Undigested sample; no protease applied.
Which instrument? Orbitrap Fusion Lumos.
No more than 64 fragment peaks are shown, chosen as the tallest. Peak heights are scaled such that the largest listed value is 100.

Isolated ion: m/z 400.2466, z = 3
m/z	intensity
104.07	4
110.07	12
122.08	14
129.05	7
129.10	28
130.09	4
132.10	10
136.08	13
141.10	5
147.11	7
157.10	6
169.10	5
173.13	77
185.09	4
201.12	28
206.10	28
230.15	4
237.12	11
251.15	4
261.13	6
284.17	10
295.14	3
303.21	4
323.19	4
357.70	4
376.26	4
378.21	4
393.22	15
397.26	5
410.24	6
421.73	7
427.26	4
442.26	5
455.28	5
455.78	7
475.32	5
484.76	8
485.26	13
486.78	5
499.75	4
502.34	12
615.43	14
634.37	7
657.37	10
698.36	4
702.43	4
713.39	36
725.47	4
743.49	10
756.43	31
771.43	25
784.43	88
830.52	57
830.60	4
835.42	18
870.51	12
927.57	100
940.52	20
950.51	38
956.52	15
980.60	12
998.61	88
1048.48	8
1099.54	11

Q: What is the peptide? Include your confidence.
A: SLAPSQLAKRK (prob. 99%)

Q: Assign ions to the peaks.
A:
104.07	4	?
110.07	12	?
122.08	14	?
129.05	7	?
129.10	28	y1-H2O
130.09	4	y1-NH3
132.10	10	?
136.08	13	?
141.10	5	int AP-CO
147.11	7	y1
157.10	6	int PS-CO
169.10	5	int AP
173.13	77	a2
185.09	4	int PS
201.12	28	b2
206.10	28	?
230.15	4	?
237.12	11	?
251.15	4	?
261.13	6	?
284.17	10	?
295.14	3	?
303.21	4	y2
323.19	4	?
357.70	4	?
376.26	4	?
378.21	4	?
393.22	15	?
397.26	5	?
410.24	6	?
421.73	7	?
427.26	4	?
442.26	5	?
455.28	5	y8-H2O^2
455.78	7	y8-NH3^2
475.32	5	?
484.76	8	?
485.26	13	?
486.78	5	?
499.75	4	?
502.34	12	y4
615.43	14	y5
634.37	7	?
657.37	10	?
698.36	4	?
702.43	4	?
713.39	36	?
725.47	4	?
743.49	10	y6
756.43	31	?
771.43	25	?
784.43	88	?
830.52	57	y7
830.60	4	?
835.42	18	?
870.51	12	?
927.57	100	y8
940.52	20	?
950.51	38	?
956.52	15	?
980.60	12	y9-H2O
998.61	88	y9
1048.48	8	?
1099.54	11	?

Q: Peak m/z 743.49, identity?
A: At m/z 743.49 the ion is y6, which denotes the last 6 residues (QLAKRK), charge 1+.

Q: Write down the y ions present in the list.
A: y1, y2, y4, y5, y6, y7, y8 and y9.

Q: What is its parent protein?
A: DNA repair and recombination protein RAD54-like (RAD54L, Q92698), residues 4 to 14.